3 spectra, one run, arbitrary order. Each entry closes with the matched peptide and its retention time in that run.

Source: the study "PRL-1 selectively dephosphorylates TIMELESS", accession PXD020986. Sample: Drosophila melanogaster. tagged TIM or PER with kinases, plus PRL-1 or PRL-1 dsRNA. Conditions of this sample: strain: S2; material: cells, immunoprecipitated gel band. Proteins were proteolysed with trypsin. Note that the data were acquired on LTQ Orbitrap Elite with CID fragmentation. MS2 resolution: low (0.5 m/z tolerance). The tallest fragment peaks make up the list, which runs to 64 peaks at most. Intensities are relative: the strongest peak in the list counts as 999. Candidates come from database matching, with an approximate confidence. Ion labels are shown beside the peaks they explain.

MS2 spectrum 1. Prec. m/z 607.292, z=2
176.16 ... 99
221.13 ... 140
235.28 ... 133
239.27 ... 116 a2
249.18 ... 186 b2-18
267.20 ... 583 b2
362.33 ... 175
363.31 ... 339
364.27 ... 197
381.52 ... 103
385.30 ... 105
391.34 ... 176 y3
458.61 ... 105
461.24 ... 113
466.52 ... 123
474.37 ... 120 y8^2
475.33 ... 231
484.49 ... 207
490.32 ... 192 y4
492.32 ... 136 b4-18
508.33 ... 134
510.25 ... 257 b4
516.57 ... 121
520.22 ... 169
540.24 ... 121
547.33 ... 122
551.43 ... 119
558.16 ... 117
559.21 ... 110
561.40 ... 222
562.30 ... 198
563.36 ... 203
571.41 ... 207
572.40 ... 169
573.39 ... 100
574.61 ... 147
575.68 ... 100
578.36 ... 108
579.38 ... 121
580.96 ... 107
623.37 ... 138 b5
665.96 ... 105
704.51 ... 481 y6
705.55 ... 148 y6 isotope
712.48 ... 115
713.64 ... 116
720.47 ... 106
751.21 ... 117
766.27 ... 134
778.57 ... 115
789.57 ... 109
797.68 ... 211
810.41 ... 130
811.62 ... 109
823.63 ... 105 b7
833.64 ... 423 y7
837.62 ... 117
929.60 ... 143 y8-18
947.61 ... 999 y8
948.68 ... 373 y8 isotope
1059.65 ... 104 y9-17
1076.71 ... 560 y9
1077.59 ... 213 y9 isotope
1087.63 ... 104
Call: HENELTVSER
Posterior probability: 99%
Eluted at 43.5 min

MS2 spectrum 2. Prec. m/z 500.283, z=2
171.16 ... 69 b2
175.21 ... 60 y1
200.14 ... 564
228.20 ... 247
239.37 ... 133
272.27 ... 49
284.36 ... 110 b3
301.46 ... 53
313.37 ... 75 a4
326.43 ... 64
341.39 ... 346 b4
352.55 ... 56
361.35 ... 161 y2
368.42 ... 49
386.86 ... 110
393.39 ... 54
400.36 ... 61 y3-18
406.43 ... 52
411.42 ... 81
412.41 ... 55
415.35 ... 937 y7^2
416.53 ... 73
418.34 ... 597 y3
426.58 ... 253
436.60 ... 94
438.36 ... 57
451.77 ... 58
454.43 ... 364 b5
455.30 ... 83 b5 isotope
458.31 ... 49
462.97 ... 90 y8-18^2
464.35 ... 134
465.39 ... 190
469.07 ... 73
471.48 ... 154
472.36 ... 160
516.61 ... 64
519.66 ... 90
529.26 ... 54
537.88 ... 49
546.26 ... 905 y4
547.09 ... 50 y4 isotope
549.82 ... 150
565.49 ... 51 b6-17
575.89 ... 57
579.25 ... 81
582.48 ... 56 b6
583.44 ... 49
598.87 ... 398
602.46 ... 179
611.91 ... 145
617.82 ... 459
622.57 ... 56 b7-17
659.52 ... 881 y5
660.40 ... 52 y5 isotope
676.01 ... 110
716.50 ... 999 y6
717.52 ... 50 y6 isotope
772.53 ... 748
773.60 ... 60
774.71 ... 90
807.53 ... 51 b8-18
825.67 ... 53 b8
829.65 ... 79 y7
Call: GLIGIQGE(+57.02)R
Posterior probability: 90%
Eluted at 36.4 min

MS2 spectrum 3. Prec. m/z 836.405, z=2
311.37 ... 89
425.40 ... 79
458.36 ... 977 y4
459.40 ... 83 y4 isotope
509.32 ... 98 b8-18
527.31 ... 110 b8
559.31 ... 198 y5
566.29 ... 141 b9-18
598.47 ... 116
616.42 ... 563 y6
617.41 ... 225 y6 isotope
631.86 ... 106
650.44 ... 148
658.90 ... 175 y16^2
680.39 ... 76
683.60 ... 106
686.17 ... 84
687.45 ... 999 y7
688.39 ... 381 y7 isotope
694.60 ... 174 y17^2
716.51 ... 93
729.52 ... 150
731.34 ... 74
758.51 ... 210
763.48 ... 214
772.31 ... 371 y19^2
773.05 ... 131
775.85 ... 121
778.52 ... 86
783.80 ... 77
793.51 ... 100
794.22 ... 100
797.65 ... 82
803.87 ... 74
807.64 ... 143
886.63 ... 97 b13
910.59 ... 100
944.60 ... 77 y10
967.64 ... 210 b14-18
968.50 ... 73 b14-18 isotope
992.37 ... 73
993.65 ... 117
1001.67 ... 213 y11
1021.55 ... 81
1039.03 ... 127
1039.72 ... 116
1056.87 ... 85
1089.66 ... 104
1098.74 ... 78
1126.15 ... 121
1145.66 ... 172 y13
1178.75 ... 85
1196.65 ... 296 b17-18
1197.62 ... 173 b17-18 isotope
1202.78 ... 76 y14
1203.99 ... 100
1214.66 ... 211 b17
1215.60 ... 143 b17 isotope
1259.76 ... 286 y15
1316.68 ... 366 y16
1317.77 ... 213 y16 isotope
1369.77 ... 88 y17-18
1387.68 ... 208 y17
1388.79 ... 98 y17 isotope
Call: GAGVAGGGGSGTGVAGTPEGR
Posterior probability: 99%
Eluted at 24.1 min